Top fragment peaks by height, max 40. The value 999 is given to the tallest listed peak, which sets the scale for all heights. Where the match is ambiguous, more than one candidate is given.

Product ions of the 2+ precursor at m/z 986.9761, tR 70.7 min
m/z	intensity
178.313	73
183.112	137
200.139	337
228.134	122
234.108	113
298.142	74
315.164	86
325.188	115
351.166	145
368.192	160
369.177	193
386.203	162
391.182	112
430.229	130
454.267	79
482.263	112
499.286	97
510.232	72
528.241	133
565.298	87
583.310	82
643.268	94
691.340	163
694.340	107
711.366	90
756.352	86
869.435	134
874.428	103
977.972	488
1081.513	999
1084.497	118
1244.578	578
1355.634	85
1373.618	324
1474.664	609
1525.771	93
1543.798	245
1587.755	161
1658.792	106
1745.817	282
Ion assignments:
y10: 1081.513
y13: 1474.664
y11: 1244.578
precursor-H2O++: 977.972
a2: 200.139
y12: 1373.618
y16: 1745.817
b4-NH3: 369.177
internal PDLLDH: 691.340
b4: 386.203
y14: 1587.755
b4-H2O: 368.192
y8: 869.435
y5: 528.241
b2: 228.134
b5-NH3: 482.263
y4: 391.182
y15: 1658.792
b8-H2O: 874.428
b5: 499.286
y6: 643.268
b7-H2O: 711.366
b3: 315.164
y7: 756.352
b6-NH3: 583.310
b3-NH3: 298.142
y5-H2O: 510.232
Best match: QVSALTEYPDLLDHPSTS
Chance of being right: 0.99
Modified residues: none | Monoisotopic mass: 1971.9426 Da | Error: -2.5 ppm | Share of listed intensity explained: 80% | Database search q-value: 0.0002 | Neutral mass: 1971.938 Da | Order not shown by the fragments: Q1-V2, P9-D10, P15-S18

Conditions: Organisms in this study: Yarrowia lipolytica and Rhodotorula toruloides. Digestion protease: trypsin. Fragmentation was done with HCD.